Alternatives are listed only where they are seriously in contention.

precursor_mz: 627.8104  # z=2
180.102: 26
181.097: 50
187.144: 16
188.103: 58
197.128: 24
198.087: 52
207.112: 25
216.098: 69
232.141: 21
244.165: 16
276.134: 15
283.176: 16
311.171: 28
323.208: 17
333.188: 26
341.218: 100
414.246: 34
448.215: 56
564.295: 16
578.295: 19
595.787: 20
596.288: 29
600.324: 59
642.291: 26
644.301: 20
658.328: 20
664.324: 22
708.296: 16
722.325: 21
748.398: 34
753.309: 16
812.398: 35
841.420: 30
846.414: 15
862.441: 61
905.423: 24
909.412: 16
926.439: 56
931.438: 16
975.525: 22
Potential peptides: {"NTINGLN(-17.03)GM(+15.99)PPK": 0.70}
Neutral mass: 1253.606 Da
Identified fragments: 244.165 = y2; 341.218 = y3; 642.291 = y6; 812.398 = y8; 926.439 = y9; 216.098 = b2; 323.208 = y3-H2O; 578.295 = y6-CH4SO; 748.398 = y8-CH4SO; 862.441 = y9-CH4SO; 909.412 = y9-NH3; 975.525 = y10-CH4SO; 198.087 = b2-H2O; 311.171 = b3-H2O; 188.103 = a2

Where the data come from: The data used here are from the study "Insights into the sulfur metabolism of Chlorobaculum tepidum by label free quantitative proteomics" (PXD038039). The sample is from Chlorobaculum tepidum TLS. The sample: material: whole cell lysate; time: 40 hours post incubation. The digest was prepared with trypsin. Fragmentation: HCD.